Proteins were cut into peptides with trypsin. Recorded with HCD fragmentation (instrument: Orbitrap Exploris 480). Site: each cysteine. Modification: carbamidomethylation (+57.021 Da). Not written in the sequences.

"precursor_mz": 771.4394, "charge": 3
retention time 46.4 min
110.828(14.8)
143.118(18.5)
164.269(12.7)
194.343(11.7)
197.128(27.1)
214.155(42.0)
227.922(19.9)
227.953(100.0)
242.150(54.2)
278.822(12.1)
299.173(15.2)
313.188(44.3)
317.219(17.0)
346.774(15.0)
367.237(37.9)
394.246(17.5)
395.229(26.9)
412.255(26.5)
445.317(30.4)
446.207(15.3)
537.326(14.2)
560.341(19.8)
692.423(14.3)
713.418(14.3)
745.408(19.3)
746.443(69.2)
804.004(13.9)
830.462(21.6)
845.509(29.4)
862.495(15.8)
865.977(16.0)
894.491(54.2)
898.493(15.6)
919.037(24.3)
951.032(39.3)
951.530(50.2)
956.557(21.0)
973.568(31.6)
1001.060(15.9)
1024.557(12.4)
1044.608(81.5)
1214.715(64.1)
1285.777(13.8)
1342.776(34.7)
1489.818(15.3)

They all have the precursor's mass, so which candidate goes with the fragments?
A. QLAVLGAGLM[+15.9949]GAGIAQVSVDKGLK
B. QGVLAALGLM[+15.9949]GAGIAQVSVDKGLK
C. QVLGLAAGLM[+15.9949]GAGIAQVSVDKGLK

Answer: A
Matched b and y ion counts: 18 for A, 12 for B and 13 for C.

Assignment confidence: firm
Fragment annotation: 214.155 a2, 242.150 b2, 299.173 int. AQV, 313.188 b3, 317.219 y3, 394.246 b4-18, 395.229 b4-17, 412.255 b4, 445.317 y4, 560.341 y5, 745.408 y15^2, 746.443 y7, 830.462 y17^2, 845.509 y8, 862.495 y19-64^2, 865.977 y18^2, 894.491 y19^2, 919.037 y20-64^2, 951.032 y20^2, 951.530 y20^2 M+1, 973.568 y9, 1044.608 y10, 1214.715 y12, 1342.776 y14, 1489.818 y15